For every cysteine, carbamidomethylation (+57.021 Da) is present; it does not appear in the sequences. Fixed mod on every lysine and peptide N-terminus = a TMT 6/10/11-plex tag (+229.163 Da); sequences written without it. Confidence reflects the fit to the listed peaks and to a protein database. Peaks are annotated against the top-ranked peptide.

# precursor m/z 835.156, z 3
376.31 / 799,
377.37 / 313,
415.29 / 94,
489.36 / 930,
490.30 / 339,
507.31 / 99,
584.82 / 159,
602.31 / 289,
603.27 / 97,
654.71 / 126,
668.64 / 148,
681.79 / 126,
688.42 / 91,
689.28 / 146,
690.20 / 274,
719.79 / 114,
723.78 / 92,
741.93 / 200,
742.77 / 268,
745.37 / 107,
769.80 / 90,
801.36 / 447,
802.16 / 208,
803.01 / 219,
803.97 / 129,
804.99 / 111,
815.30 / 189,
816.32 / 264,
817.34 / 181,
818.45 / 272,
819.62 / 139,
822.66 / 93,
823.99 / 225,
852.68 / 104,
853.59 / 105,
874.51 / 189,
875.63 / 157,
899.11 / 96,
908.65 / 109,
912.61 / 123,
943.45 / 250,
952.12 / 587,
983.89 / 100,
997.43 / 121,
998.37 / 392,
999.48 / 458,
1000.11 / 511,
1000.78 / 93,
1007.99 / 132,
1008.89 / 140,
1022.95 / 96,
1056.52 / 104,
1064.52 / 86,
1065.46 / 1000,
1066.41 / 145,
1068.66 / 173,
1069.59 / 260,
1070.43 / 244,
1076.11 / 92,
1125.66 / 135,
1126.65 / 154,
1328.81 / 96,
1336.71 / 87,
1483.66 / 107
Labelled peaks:
mz,ion
489.36,y2
376.31,y1
801.36,b5
490.30,y2 iso1
602.31,y3
690.20,y10^2
802.16,b5 iso1
741.93,b12^2
815.30,b13^2
874.51,y6
1068.66,b8
584.82,y8^2
668.64,b11^2
689.28,y4
1125.66,b9
1007.99,b17^2
997.43,b7
908.65,y15^2
603.27,y3 iso1
899.11,b15-H2O^2
688.42,b4
1064.52,b18^2
Top hit: GLQCIPVAGPIFFGQSLIK (99%)
Share of listed intensity explained: 39%
Protein: Nitroreductase family protein (PAPYR_7250, A0ABQ8UFY8)
Position in protein: 128-146
Protein's organism: Paratrimastix pyriformis
Precursor neutral mass: 2502.446 Da
Order taken from the database: G1-C4, P6-V7, P10-I11, G14-Q15

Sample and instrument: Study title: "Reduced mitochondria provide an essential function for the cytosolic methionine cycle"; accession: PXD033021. Sample species: Paratrimastix pyriformis. Conditions of this sample: material: cells; tmt channels: differential centrifugation subcellular fractions (LOPIT). The proteins were cleaved with trypsin. Instrument used: Orbitrap Fusion. Fragmentation used: CID. Fragments were measured at unit resolution, so match them within 0.5 m/z.